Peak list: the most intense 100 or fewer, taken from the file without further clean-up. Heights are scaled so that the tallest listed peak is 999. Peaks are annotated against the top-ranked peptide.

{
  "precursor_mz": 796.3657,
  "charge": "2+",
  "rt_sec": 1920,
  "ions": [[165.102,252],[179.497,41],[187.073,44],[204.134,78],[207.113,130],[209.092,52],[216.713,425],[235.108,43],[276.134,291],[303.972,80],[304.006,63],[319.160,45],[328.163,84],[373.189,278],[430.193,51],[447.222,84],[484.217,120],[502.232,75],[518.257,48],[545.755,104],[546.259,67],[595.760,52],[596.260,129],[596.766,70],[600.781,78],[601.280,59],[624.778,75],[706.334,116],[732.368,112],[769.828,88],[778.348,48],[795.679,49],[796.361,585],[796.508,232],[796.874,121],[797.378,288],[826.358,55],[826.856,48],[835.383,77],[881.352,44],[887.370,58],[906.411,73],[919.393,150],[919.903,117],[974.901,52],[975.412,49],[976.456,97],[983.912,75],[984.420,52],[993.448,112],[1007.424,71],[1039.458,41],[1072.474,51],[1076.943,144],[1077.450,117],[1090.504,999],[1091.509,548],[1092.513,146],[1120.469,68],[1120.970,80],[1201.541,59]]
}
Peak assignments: 204.134 y2 +GK, 319.160 y3 +D, 447.222 y4 +Q, 518.257 y5 +A, 706.334 y7 +ST, 835.383 y8 +E, 906.411 y9 +A, 993.448 y10 +S, 1090.504 y11 +P, 545.755 y11²⁺, 502.232 b4, 430.193 y4-NH3, 1072.474 y11-H2O, 1201.541 y12-NH3, 600.781 y12-H2O²⁺, 209.092 b2-H2O, 484.217 b4-H2O, 796.361 precursor²⁺, 276.134 int FQ, 373.189 int PFQ, 546.259 y11²⁺ iso1, 601.280 y12-H2O²⁺ iso1, 1091.509 y11 iso1, 1092.513 y11 iso2
Likeliest peptide: EPFQPSAESTAQDGK [99%]
Mods: none; Precursor mass error: +0.4 ppm; Intensity explained: 53%; From protein: DNA excision repair protein ERCC-5 (ERCC5, Q3B7N6); Position in protein: 500-514; Organism: Bos taurus

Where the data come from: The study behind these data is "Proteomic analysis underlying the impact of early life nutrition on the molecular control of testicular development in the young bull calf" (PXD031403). The sample material stems from Bos taurus. The sample: material: testes parenchyma. The digesting enzyme was trypsin. For these measurements the instrument was Q Exactive and fragmentation was done by HCD.